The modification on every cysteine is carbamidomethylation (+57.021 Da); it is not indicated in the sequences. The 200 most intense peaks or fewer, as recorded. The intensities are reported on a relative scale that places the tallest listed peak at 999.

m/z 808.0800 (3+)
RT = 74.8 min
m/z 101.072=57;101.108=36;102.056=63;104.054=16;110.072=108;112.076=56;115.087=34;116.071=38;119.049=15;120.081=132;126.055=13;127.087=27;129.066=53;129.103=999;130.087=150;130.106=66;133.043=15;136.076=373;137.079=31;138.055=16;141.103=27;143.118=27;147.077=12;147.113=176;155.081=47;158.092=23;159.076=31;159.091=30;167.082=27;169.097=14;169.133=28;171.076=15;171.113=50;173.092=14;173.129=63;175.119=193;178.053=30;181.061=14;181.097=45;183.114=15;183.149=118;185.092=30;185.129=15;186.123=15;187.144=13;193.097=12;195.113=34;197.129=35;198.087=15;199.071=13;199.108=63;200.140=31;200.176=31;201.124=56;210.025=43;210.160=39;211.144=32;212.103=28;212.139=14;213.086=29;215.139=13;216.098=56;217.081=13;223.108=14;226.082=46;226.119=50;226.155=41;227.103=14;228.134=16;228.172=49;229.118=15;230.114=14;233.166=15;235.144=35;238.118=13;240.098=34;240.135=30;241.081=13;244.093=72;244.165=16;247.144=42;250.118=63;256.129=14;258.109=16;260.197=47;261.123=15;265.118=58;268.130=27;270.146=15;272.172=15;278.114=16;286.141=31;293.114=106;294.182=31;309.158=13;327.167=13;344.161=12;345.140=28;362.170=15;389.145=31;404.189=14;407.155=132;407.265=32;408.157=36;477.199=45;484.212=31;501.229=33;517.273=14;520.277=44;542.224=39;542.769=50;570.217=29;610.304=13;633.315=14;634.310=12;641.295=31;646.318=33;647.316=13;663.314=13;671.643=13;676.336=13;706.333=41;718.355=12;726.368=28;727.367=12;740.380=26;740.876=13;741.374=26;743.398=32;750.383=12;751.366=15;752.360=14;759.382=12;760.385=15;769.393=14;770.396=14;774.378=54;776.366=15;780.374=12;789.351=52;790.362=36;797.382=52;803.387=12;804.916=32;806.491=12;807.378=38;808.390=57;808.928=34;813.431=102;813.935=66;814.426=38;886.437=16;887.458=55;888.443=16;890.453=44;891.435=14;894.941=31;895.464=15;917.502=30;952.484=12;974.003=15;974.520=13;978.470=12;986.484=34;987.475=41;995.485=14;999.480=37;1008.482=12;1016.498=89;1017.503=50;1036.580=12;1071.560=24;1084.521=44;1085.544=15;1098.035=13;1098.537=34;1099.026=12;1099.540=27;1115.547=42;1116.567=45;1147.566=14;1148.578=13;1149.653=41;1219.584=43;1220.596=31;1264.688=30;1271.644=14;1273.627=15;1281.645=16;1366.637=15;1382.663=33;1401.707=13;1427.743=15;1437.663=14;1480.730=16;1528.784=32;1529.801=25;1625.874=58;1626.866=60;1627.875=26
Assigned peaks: 147.113 (y1) | 260.197 (y2) | 407.265 (y3) | 1036.580 (y8) | 1149.653 (y9) | 1264.688 (y10) | 1427.743 (y11) | 1528.784 (y12) | 813.431 (y13(2+)) | 1016.498 (y16(2+)) | 1098.035 (y17(2+)) | 1147.566 (y18(2+)) | 228.172 (b2) | 520.277 (b4) | 797.382 (b6) | 995.485 (b8) | 1008.482 (b16(2+)) | 129.103 (y1-18) | 130.087 (y1-17) | 804.916 (y13-17(2+)) | 886.437 (y14-17(2+)) | 210.160 (b2-18) | 211.144 (b2-17) | 999.480 (b16-18(2+)) | 101.108 (a1) | 200.176 (a2) | 344.161 (internal YPT-18) | 362.170 (internal YPT) | 389.145 (internal YEN-18) | 407.155 (internal YEN) | 477.199 (internal PTYD) | 570.217 (internal YENY) | 102.056 (immonium E) | 120.081 (immonium F) | 136.076 (immonium Y) | 130.106 (y1-18 isotope) | 137.079 (immonium Y isotope) | 408.157 (internal YEN isotope) | 813.935 (y13(2+) isotope) | 1098.537 (y17(2+) isotope)
Shortlist:
1. KVYENYPTYDLTERKDFIK (99%)
Chemical formula: C112H168N26O34 | Calculated mass: 2421.2216 Da | Precursor mass error: -1.4 ppm | Share of listed intensity explained: 41% | Protein match: Protein DEK (DEK, P35659) | Order taken from the database: N5-Y6, T12-D16

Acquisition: Organism of origin: Homo sapiens. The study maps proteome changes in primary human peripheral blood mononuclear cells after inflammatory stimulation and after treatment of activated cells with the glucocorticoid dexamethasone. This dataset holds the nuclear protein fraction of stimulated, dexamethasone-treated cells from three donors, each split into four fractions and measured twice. Conditions of this sample: material: peripheral blood mononuclear cells; treatment: inflammatory stimulation plus dexamethasone; extract: nuclear proteins; method: Q Exactive LC-MS/MS. Proteolysis: trypsin. These are HCD spectra.